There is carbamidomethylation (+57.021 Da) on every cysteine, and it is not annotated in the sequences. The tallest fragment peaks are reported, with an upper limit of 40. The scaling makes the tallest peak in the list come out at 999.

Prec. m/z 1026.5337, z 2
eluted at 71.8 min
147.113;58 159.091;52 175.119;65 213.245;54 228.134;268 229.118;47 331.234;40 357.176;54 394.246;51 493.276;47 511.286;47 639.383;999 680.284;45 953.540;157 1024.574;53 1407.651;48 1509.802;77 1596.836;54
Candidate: AGVVESGEADLASNIPPNLAK
Match probability: 0.90
Modified residues: none; Elemental formula: C88H146N24O32; Error: -0.3 ppm; Intensity explained: 81%; Cleavages seen: 8 of 20
Peak labels:
147.11	y1+
228.13	b3+
229.12	internal VE
331.23	y3+
493.28	internal PPNLA
639.38	y6+
953.54	y9+
1024.57	y10+
1509.80	y15+
1596.84	y16+

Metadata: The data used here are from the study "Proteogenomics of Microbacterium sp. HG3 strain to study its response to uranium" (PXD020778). Sample organism: Microbacterium sp. The sample: strain: HG3. Proteolytic enzyme: trypsin. Data were collected on Q Exactive HF.